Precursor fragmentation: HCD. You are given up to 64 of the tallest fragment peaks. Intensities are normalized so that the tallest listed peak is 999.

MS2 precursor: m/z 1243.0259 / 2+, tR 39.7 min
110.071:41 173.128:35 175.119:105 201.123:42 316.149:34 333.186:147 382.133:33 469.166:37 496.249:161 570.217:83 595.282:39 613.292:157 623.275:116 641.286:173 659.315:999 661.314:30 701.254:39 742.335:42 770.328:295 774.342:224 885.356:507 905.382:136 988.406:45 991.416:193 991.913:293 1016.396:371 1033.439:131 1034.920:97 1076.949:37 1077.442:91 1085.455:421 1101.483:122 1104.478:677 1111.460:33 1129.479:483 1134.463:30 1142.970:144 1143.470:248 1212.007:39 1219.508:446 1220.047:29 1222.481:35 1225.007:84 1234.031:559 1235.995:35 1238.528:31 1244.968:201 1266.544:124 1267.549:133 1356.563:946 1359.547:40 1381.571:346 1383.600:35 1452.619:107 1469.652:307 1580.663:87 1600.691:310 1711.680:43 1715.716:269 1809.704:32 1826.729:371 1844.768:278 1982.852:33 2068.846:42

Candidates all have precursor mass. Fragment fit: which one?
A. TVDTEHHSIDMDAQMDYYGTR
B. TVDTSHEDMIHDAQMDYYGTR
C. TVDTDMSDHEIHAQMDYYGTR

(B)

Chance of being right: 99%
Peak annotations:
m/z 110.071: imm. H
m/z 173.128: a2
m/z 175.119: y1
m/z 201.123: b2
m/z 316.149: b3
m/z 333.186: y3
m/z 382.133: internal HED
m/z 469.166: internal SHED
m/z 496.249: y4
m/z 613.292: a6
m/z 623.275: b6-H2O
m/z 641.286: b6
m/z 659.315: y5
m/z 742.335: a7
m/z 770.328: b7
m/z 774.342: y6
m/z 885.356: b8
m/z 905.382: y7
m/z 988.406: a9
m/z 991.416: y16^2+
m/z 991.913: y16^2+ M+1
m/z 1016.396: b9
m/z 1033.439: y8
m/z 1034.920: y17^2+
m/z 1076.949: b18^2+
m/z 1077.442: b18^2+ M+1
m/z 1085.455: y18^2+
m/z 1101.483: a10
m/z 1104.478: y9
m/z 1111.460: b10-H2O
m/z 1129.479: b10
m/z 1134.463: y19-NH3^2+
m/z 1142.970: y19^2+
m/z 1143.470: y19^2+ M+1
m/z 1219.508: y10
m/z 1234.031: parent-H2O^2+
m/z 1266.544: b11
m/z 1267.549: b11 M+1
m/z 1356.563: y11
m/z 1381.571: b12
m/z 1452.619: b13
m/z 1469.652: y12
m/z 1580.663: b14
m/z 1600.691: y13
m/z 1711.680: b15
m/z 1715.716: y14
m/z 1809.704: b16-NH3
m/z 1826.729: b16
m/z 1844.768: y15
m/z 2068.846: y17